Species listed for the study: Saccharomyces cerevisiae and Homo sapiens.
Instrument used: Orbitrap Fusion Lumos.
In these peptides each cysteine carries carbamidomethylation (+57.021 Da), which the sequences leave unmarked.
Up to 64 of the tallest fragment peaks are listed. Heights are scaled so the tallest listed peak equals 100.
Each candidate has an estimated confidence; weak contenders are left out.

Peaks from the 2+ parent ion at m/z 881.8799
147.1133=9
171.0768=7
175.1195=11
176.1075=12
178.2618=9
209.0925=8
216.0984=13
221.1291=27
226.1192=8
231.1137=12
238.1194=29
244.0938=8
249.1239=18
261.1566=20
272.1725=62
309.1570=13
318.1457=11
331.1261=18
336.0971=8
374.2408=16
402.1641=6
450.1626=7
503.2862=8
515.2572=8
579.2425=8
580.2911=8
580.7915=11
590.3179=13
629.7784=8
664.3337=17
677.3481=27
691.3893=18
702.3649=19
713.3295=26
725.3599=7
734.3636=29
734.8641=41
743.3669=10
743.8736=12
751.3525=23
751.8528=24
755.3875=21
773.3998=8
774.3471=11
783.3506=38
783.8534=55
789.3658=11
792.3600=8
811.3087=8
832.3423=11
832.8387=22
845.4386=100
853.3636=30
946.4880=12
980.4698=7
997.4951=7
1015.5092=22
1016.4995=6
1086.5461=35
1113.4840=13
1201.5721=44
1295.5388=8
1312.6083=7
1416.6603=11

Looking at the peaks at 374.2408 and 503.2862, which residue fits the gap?
Observed 129.0454, residue mass 129.0426, matched to glutamate (E).

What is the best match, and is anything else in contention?
FTSQDAS[+79.9663]TPASSELNK [probable, 90%] / FTSQDAST[+79.9663]PASSELNK [outside chance, 5%]
The fragments leave the site open.

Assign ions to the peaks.
147.1133 -> y1, 261.1566 -> y2, 374.2408 -> y3, 503.2862 -> y4, 590.3179 -> y5, 677.3481 -> y6, 845.4386 -> y8, 946.4880 -> y9, 1113.4840 -> y10, 249.1239 -> b2, 579.2425 -> b5, 1015.5092 -> y10-H3PO4, 1086.5461 -> y11-H3PO4, 1201.5721 -> y12-H3PO4, 1416.6603 -> y14-H3PO4, 231.1137 -> b2-H2O, 318.1457 -> b3-H2O, 221.1291 -> a2, 331.1261 -> int SQD, 402.1641 -> int SQDA, 1016.4995 -> y10-H3PO4 13C